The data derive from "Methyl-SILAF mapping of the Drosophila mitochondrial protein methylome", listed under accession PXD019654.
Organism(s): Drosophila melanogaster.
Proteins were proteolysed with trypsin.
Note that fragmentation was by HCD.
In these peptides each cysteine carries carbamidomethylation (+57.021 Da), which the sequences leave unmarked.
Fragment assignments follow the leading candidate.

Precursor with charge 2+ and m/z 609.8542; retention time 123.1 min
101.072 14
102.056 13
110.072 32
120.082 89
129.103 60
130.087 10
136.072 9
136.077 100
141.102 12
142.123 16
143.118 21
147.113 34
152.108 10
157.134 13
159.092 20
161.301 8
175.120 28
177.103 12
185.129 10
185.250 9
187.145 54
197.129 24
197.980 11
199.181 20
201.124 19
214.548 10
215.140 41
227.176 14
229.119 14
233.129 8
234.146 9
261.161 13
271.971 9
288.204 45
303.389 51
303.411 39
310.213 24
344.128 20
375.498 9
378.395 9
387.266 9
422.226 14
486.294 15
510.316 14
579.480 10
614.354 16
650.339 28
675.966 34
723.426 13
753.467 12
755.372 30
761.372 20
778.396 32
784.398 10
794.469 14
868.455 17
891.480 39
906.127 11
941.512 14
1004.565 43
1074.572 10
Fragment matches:
147.11	y1 +K
234.15	y2 +S
422.23	y4 +TS
650.34	y6 +DL
778.40	y7 +Q
891.48	y8 +L
1004.57	y9 +L
215.14	b2 +LT
129.10	y1-H2O
130.09	y1-NH3
761.37	y7-NH3
197.13	b2-H2O
310.21	b3-H2O
187.15	a2
101.07	Q immonium
Proposed sequence: LTLLQDLTSSK, probability 99%
Modified residues: none
Formula: C53H95N13O19
Bonds covered: 7 of 10
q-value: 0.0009
Residues whose order the peaks leave open: L1-T2, D6-L7, T8-S9